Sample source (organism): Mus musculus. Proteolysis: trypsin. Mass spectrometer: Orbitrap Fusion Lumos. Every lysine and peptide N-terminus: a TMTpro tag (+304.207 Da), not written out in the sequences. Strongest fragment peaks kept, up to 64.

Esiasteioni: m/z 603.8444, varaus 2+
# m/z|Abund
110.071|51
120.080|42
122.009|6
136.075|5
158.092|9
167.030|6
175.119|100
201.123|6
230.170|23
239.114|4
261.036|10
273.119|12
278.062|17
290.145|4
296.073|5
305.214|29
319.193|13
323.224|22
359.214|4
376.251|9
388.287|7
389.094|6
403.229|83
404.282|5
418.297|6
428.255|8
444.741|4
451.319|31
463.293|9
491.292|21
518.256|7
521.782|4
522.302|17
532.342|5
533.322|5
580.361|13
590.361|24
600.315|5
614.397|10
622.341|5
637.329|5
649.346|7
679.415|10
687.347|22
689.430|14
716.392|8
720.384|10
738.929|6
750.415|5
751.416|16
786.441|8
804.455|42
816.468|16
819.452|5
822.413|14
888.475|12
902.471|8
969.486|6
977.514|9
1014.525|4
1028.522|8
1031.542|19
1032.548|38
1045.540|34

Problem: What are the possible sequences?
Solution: WVVDLDR [firm, 99%]

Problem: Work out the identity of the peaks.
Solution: y1-NH3 158.092; y1 175.119; y2-NH3 273.119; y2 290.145; cleaved tag 305.214; y3 403.229; a1 463.293; b1 491.292; y4 518.256; b2 590.361; b3 689.430; y6 716.392; b4-H2O 786.441; b4 804.455

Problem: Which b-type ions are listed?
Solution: b1, b2, b3 and b4.

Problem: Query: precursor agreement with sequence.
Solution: Computed m/z 603.8437, giving +1.1 ppm error.

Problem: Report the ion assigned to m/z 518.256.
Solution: That's y4 at m/z 518.256, in other words the last 4 residues (DLDR), charge 1+.

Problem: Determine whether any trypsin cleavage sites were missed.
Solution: None were missed.